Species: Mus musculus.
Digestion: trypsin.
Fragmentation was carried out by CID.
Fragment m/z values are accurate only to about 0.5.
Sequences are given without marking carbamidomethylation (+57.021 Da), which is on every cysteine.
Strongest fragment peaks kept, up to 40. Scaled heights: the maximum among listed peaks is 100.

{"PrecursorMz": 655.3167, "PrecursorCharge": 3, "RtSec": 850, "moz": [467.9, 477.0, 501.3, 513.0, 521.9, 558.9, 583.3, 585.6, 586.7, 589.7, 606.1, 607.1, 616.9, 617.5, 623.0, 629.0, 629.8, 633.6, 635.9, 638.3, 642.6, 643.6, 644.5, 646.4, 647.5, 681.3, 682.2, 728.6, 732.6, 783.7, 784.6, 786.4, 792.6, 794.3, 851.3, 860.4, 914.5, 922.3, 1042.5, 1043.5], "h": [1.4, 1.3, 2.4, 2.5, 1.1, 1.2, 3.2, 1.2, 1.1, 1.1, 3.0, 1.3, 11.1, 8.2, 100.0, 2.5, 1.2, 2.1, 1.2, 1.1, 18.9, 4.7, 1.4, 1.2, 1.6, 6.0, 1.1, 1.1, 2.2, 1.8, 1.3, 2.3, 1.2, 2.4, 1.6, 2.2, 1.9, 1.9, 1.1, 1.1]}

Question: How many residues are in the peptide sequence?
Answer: Number of residues: 18.

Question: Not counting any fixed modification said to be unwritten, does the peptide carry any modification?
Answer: Yes. Modification list: phosphorylation on S3.

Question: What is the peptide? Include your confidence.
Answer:
* RGS(+79.97)QGDIKQQNGNPGTVK: 99%

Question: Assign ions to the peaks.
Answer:
501.3,y5
786.4,y8
642.6,y12^2+
681.3,b6
794.3,b7
732.6,b13^2+
513.0,y10-18^2+
633.6,y12-18^2+
583.3,b6-98
623.0,precursor-98^3+
682.2,b6 isotope